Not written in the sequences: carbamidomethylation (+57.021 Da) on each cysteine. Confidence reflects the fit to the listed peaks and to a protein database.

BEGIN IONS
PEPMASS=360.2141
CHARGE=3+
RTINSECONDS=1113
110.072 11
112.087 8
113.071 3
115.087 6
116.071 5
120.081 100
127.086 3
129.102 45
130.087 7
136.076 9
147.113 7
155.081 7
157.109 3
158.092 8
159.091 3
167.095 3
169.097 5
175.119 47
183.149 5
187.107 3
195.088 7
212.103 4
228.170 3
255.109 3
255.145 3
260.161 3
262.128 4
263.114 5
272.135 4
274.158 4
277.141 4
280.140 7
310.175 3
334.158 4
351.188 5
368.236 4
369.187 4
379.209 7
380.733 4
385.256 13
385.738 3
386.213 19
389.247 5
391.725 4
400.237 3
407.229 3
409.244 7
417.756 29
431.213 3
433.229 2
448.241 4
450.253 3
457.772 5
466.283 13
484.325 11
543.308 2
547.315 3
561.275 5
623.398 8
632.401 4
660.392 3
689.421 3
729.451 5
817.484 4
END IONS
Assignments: 120.08 is imm F, 175.12 is y1, 417.76 is y7++, 466.28 is y8++, 385.26 is y3, 484.33 is y4, 110.07 is imm H, 158.09 is y1-NH3, 623.40 is y5-NH3, 112.09 is imm R-NH3, 155.08 is internal PG, 195.09 is internal GH, 409.24 is y7-NH3++, 389.25 is y6++, 351.19 is internal GHR, 457.77 is y8-NH3++, 448.24 is internal PGHR, 274.16 is a3, 380.73 is y6-NH3++, 817.48 is y7-NH3, 167.10 is internal GH-CO, 157.11 is y1-H2O, 127.09 is internal PG-CO, 547.32 is internal PGHRV
Possible sequences:
- FPGHRVPIR (99%)
Chemical formula: C50H79N17O10; Error: +0.8 ppm; Matched intensity: 58%; Backbone bonds with an ion: 6 of 8; Residues whose order the peaks leave open: H4-R5, P7-I8

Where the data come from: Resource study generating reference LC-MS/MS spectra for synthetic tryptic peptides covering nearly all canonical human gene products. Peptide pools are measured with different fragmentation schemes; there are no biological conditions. Experimental condition: run type: standard. The method of fragmentation was HCD. Sample: chemically synthesised peptides.